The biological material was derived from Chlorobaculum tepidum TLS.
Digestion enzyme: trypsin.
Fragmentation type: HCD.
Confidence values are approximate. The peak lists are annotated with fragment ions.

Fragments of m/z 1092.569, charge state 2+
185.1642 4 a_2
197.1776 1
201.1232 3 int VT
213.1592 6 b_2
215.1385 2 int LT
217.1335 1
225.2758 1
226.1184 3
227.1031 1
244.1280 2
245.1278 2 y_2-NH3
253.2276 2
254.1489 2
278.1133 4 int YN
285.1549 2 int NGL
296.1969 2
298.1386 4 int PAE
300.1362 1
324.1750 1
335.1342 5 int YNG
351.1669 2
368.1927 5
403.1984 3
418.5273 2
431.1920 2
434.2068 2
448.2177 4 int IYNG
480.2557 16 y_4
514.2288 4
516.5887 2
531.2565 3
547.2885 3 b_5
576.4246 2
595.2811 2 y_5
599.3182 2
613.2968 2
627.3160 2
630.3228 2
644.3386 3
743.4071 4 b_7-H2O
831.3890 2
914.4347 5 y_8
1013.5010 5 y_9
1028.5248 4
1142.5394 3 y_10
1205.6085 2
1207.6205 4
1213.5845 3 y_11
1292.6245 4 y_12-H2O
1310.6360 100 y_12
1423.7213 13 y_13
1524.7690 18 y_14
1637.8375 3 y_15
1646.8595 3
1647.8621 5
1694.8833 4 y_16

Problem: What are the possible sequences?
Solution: VIYNGLTIPAEVTAFDFASR - near certain, 99%

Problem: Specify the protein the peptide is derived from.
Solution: Glycosyl transferase (CT0224, Q8KFU7), residues 158 to 177.

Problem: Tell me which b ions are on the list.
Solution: b2 and b5.

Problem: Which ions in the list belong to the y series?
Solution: y4, y5, y8, y9, y10, y11, y12, y13, y14, y15 and y16.

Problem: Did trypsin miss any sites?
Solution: Missed cleavages: none.